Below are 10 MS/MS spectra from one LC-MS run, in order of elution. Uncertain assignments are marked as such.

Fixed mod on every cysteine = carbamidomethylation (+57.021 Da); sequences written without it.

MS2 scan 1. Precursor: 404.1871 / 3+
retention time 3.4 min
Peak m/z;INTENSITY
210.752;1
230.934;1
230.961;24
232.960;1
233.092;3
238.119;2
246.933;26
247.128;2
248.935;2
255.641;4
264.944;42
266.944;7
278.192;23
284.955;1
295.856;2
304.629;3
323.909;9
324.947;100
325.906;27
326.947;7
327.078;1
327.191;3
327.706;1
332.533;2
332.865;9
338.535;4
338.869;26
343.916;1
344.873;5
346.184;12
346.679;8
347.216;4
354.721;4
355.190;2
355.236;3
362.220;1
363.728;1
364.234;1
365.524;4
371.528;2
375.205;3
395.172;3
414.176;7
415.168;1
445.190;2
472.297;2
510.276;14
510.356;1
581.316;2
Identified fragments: nothing assigned
Leading candidate: none found

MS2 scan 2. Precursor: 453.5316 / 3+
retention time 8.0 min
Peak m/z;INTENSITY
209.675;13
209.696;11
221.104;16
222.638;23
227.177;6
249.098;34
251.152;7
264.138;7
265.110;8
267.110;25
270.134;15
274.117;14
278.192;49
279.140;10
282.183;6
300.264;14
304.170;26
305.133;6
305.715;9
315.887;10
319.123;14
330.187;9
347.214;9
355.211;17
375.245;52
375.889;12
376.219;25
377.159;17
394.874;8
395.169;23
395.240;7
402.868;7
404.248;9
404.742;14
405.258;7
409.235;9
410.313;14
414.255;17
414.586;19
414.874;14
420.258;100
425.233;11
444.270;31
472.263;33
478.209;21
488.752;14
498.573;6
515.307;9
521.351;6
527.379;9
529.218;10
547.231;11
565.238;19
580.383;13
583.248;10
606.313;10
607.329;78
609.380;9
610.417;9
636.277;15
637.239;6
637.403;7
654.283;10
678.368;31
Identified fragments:
278.19  y2 +PR(+6)
375.25  y3 +P
267.11  b2 +EH
395.17  b3 +Q
583.25  b5 +TS
654.28  b6 +A
444.27  y4-H3PO4
222.64  y4-H3PO4++
607.33  y5-H3PO4
304.17  y5-H3PO4++
678.37  y6-H3PO4
249.10  b2-H2O
377.16  b3-H2O
478.21  b4-H2O
565.24  b5-H2O
636.28  b6-H2O
Leading candidate: EHQTSAYS(ph)PPR(+6)
Posterior probability: 99%

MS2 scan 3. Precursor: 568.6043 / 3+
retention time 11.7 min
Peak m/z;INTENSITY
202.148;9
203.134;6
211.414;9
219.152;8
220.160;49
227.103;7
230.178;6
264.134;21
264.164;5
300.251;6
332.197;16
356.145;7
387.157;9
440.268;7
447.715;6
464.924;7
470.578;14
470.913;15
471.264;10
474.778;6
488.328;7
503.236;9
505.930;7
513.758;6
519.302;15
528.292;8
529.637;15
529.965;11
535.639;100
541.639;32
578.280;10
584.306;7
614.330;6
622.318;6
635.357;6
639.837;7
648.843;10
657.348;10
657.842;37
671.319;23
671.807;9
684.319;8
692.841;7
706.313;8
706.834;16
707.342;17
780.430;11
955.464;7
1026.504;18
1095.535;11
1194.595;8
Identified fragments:
220.16  b2 +SK(+4)
387.16  b3 +S(ph)
1026.50  b9
513.76  b9++
578.28  b10++ +E
671.32  b12++ +EG
706.83  b13++ +A
202.15  b2-H2O
203.13  b2-NH3
622.32  b12-H3PO4++
657.84  b13-H3PO4++
356.15  int. PEE
707.34  b13++ iso1
Leading candidate: SK(+4)S(ph)PPK(+4)SPEEEGAVSS
Posterior probability: 50%
Competing matches: SK(+4)SPPK(+4)S(ph)PEEEGAVSS [20%]; something else [30%]
These differ only in where the modification sits.

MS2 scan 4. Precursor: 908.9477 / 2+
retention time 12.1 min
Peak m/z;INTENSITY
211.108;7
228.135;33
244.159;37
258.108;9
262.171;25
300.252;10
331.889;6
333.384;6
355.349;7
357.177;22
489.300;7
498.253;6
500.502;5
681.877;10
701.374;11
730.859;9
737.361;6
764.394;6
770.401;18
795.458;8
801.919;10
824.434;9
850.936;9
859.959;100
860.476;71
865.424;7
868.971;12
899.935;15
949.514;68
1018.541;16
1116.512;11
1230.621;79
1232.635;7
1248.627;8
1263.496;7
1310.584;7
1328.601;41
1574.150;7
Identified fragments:
949.51  y9
1116.51  y10 +S(ph)
1328.60  y12 +PD
730.86  y13++ +K(+4)
228.14  b2 +VQ
357.18  b3 +E
489.30  b4 +K(+4)
701.37  b6 +PD
1018.54  y10-H3PO4
1230.62  y12-H3PO4
1310.58  y12-H2O
681.88  y13-H3PO4++
211.11  b2-NH3
770.40  b7-H3PO4
859.96  prec-H3PO4++
899.94  prec-H2O++
244.16  int. EK(+4)-H2O
258.11  int. QE
262.17  int. EK(+4)
Leading candidate: VQEK(+4)PDS(ph)PGGSTQIQR(+6)
Posterior probability: 90%

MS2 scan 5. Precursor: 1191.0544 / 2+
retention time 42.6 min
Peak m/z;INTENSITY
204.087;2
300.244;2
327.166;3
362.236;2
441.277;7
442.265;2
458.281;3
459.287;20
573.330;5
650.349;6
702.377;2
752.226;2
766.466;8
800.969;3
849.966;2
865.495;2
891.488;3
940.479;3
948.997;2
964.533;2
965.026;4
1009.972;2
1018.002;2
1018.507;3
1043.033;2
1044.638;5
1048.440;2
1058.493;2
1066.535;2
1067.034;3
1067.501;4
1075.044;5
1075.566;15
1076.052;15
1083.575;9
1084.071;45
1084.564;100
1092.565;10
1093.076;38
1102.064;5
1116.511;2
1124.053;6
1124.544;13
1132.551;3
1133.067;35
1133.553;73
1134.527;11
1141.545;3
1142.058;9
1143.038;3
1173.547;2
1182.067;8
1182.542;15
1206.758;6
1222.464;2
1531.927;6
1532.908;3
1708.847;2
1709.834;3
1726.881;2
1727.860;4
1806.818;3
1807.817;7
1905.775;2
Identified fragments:
362.24  y3 +PNK(+4)
459.29  y4 +P
573.33  y5 +N
702.38  y6 +E
1044.64  y9 +PLK(+4)
1206.76  y10 +R(+6)
1531.93  y13 +PVE
766.47  y13++
849.97  y14++ +S(ph)
441.28  y4-H2O
442.27  y4-NH3
865.50  y15-H3PO4++
949.00  y16-H3PO4++
752.23  b6-H3PO4
1182.54  prec-NH3++
Leading candidate: QEES(ph)ES(ph)PVER(+6)PLK(+4)ENPPNK(+4)
Posterior probability: 99%

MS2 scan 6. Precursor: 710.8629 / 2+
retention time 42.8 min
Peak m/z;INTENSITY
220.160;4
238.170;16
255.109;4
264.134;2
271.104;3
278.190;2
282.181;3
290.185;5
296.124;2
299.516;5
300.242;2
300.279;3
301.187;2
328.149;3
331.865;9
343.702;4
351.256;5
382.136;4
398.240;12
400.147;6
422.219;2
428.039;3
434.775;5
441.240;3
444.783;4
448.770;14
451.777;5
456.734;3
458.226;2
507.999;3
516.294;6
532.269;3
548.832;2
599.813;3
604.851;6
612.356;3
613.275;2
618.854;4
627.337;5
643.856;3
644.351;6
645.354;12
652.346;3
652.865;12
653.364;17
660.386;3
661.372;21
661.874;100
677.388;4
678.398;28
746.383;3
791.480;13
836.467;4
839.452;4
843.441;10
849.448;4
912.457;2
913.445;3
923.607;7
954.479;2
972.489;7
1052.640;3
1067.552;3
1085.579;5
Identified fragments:
238.17  y2 +SK(+4)
351.26  y3 +L
678.40  y6 +PTE
791.48  y7 +L
923.61  y8 +K(+4)
1052.64  y9 +E
220.16  y2-H2O
660.39  y6-H2O
661.37  y6-NH3
604.85  y11-H3PO4++
271.10  b3-H3PO4
400.15  b4-H3PO4
532.27  b5-H3PO4
645.35  b6-H3PO4
843.44  b8-H3PO4
972.49  b9-H3PO4
1085.58  b10-H3PO4
661.87  prec-H3PO4++
328.15  int. PTE
Leading candidate: NS(ph)SEK(+4)LPTELSK(+4)
Posterior probability: 55%
Competing matches: NSS(ph)EK(+4)LPTELSK(+4) [45%]
These differ only in where the modification sits.

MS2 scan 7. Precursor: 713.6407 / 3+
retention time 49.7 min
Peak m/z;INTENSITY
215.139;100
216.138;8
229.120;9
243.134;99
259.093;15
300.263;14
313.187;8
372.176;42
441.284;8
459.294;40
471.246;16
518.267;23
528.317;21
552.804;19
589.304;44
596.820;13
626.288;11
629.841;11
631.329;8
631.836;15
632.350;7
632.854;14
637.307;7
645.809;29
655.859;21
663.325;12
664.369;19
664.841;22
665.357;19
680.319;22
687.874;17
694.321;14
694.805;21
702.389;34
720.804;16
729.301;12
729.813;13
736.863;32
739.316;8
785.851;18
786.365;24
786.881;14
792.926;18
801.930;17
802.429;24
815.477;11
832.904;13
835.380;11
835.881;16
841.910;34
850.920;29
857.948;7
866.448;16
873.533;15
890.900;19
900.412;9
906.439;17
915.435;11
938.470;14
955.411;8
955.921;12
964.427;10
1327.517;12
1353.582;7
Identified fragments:
459.29  y4
626.29  y5 +S(ph)
938.47  y8 +PSK
694.81  y12++
243.13  b2 +IE
372.18  b3 +E
471.25  b4 +V
441.28  y4-H2O
528.32  y5-H3PO4
645.81  y12-H3PO4++
729.30  y13-H3PO4++
785.85  y14-H3PO4++
835.38  y15-H3PO4++
964.43  y17-H3PO4++
215.14  a2
313.19  int. PSK
835.88  y15-H3PO4++ iso1
Leading candidate: IEEVLS(ph)PEGS(ph)PSKS(ph)PSKK
Posterior probability: 95%

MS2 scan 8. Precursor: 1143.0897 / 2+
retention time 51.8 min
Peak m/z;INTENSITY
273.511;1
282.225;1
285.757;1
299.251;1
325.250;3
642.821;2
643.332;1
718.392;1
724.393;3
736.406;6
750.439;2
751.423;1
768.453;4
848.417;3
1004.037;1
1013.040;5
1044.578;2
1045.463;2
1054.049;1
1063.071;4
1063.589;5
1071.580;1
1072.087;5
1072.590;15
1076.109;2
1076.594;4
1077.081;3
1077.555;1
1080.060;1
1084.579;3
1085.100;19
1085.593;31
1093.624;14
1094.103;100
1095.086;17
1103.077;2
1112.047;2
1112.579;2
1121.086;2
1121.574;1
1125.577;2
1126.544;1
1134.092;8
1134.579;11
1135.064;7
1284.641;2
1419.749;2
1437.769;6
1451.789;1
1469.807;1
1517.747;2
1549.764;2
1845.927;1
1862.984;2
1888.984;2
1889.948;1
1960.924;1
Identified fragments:
736.41  y7
1517.75  y14
1960.92  y18
325.25  b2 +R(+6)R(+6)
768.45  b6
1549.76  b13
718.39  y7-H2O
848.42  y8-NH3
1419.75  y14-H3PO4
1862.98  y18-H3PO4
1013.04  y19-H3PO4++
750.44  b6-H2O
751.42  b6-NH3
1451.79  b13-H3PO4
1004.04  b19-H3PO4++
1094.10  prec-H3PO4++
1134.09  prec-H2O++
1134.58  prec-NH3++
Leading candidate: R(+6)R(+6)SIQDLTVT(ph)GTEPGQVSSR(+6)
Posterior probability: 25%
Competing matches: R(+6)R(+6)SIQDLT(ph)VTGTEPGQVSSR(+6) [20%]; R(+6)R(+6)SIQDLTVTGT(ph)EPGQVSSR(+6) [15%]; R(+6)R(+6)S(ph)IQDLTVTGTEPGQVSSR(+6) [10%]; something else [30%]
These differ only in where the modification sits.

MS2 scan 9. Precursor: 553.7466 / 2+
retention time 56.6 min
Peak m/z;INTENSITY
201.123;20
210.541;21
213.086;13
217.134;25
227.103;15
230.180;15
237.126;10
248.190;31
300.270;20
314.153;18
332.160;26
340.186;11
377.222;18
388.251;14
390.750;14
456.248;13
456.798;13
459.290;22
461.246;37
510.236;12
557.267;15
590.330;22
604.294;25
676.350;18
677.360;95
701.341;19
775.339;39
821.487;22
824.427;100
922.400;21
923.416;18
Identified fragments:
248.19  y2 +PK(+4)
557.27  y5 +AAS(ph)
775.34  y7 +SM
922.40  y8 +F
510.24  y9++ +P
332.16  b3 +SPF
230.18  y2-H2O
388.25  y4-H3PO4
459.29  y5-H3PO4
590.33  y6-H3PO4
677.36  y7-H3PO4
824.43  y8-H3PO4
461.25  y9-H3PO4++
314.15  b3-H2O
Leading candidate: SPFSMAAS(ph)PK(+4)
Posterior probability: 99%

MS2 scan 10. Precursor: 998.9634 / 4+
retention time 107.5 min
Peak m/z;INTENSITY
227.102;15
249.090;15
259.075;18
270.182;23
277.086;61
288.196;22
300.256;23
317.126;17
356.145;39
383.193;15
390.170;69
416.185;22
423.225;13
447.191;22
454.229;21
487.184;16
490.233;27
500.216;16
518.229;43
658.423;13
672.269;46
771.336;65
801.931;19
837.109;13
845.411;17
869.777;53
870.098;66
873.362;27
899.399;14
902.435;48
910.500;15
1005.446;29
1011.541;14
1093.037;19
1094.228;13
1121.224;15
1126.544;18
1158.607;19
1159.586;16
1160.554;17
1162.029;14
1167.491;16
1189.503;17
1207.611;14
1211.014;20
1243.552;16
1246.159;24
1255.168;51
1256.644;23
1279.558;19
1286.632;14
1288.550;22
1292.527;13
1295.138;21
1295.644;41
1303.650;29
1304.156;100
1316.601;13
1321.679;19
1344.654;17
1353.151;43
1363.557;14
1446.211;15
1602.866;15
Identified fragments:
288.20  y2 +HK(+4)
658.42  y6
910.50  y8 +HD
1011.54  y9 +T
1158.61  y10 +F
1321.68  y11 +Y
1602.87  y14 +PAL
801.93  y14++
1353.15  y23++
902.44  y23+++
277.09  b2 +M(ox)E
390.17  b3 +L
447.19  b4 +G
518.23  b5 +A
873.36  b8 +PEE
1189.50  b11 +MGQ
1288.55  b12 +V
1303.65  y11-H2O
1093.04  y19-H3PO4++
1304.16  y23-H3PO4++
1344.65  y23-NH3++
1446.21  y26-H3PO4++
259.08  b2-H2O
383.19  b4-CH4SO
454.23  b5-CH4SO
500.22  b5-H2O
249.09  a2
490.23  a5
227.10  int. PE
317.13  int. MGQ
356.15  int. PEE
423.23  int. PPLD
487.18  int. PEEM
672.27  int. PEEMGQ
Leading candidate: M(ox)ELGAPEEMGQVPPLDS(ph)R(+6)PSS(ph)PALYFTHDASLVHK(+4)
Posterior probability: 45%
Competing matches: M(ox)ELGAPEEMGQVPPLDSR(+6)PS(ph)S(ph)PALYFTHDASLVHK(+4) [35%]; M(ox)ELGAPEEMGQVPPLDS(ph)R(+6)PS(ph)SPALYFTHDASLVHK(+4) [10%]
These differ only in where the modification sits.

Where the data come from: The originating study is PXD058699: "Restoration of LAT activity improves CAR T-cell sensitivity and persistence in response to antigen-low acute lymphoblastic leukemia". Taxonomy: Homo sapiens. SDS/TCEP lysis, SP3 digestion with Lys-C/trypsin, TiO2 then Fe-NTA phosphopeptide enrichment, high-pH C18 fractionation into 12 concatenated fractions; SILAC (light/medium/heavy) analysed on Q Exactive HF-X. Sample conditions: strain: Jurkat (CD22BBz CAR clone) co-incubated with NALM6; material: cells; time: 15 min co-incubation; extract: phosphopeptides (TiO2 and Fe-NTA enrichment); fraction: high pH fraction 5. Proteins were subjected to digestion with trypsin. The measurements used Q Exactive HF-X as the mass spectrometer and HCD for fragmentation.